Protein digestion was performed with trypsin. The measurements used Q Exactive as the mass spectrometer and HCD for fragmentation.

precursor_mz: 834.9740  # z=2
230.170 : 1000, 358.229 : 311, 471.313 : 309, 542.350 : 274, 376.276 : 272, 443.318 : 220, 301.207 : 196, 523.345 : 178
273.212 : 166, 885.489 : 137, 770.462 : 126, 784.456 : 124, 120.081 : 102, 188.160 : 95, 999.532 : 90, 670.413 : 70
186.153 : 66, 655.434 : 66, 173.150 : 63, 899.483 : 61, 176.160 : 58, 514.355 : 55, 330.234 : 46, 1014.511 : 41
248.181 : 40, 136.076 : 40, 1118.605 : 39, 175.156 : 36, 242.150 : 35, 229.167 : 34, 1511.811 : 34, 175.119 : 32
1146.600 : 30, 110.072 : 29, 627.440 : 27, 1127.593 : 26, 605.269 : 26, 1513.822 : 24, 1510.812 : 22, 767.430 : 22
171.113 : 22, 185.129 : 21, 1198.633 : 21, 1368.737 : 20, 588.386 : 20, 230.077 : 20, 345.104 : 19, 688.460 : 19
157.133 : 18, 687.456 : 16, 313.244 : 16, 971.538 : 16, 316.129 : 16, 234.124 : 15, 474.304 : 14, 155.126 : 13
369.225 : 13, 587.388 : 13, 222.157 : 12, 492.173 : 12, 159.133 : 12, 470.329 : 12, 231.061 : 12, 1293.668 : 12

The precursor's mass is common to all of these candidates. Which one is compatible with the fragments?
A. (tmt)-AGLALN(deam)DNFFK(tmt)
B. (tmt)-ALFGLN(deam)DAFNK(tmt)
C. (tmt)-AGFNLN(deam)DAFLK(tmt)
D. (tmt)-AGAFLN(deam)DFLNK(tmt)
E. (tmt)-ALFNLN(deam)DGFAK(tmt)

Chosen: A ((tmt)-AGLALN(deam)DNFFK(tmt)). A count of matched b and y ions gives 19 for A, 4 for B, 5 for C, 5 for D and 4 for E.

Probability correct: 99%
Assigned peaks: 120.08 (immonium F), 157.13 (internal LA-CO), 171.11 (internal GL), 185.13 (internal LA), 230.08 (internal DN), 230.17 (intact tag), 231.06 (internal N(deam)D), 242.15 (internal GLA), 273.21 (a1), 301.21 (b1), 330.23 (a2), 345.10 (internal N(deam)DN), 358.23 (b2), 376.28 (y1), 443.32 (a3), 471.31 (b3), 492.17 (internal N(deam)DNF), 514.36 (a4), 523.35 (y2), 542.35 (b4), 627.44 (a5), 655.43 (b5), 670.41 (y3), 767.43 (y4-NH3), 770.46 (b6), 784.46 (y4), 885.49 (b7), 899.48 (y5), 971.54 (a8), 999.53 (b8), 1014.51 (y6), 1118.61 (a9), 1127.59 (y7), 1146.60 (b9), 1198.63 (y8), 1293.67 (b10), 1368.74 (y10)